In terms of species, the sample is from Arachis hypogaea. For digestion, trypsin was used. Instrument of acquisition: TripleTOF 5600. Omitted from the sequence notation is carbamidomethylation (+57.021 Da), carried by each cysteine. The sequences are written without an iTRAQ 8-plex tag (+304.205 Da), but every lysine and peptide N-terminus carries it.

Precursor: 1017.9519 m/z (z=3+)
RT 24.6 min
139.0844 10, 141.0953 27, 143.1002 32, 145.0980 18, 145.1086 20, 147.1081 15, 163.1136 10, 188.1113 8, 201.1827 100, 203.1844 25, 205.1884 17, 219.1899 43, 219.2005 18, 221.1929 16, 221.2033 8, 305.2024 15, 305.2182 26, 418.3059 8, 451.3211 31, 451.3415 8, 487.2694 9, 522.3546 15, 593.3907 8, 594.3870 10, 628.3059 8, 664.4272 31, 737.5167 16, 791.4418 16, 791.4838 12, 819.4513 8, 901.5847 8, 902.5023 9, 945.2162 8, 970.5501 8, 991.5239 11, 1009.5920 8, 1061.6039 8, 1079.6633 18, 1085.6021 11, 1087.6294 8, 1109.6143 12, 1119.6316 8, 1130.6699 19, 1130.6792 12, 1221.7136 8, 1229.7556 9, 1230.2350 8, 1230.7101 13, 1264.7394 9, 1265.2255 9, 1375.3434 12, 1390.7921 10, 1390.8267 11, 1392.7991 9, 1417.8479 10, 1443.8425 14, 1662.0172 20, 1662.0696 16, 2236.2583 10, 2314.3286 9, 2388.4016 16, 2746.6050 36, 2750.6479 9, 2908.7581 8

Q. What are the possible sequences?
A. KYTEVKPALTNMVAAAK, very strong, 99%

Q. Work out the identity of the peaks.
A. 451.3211 (y1), 522.3546 (y2), 593.3907 (y3), 664.4272 (y4), 1109.6143 (y8), 1390.7921 (y11), 737.5167 (b1), 1130.6699 (b4), 1229.7556 (b5), 1662.0172 (b6), 1079.6633 (b11^2+), 2388.4016 (b13), 1230.2350 (b14^2+), 1221.7136 (b14-17^2+)

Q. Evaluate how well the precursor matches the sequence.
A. We calculate m/z 1017.9485, so the error is +3.3 ppm.

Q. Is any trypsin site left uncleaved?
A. 1 missed, following K1.

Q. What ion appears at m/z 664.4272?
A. The ion y4 accounts for m/z 664.4272: the last 4 residues (AAAK), charge 1+.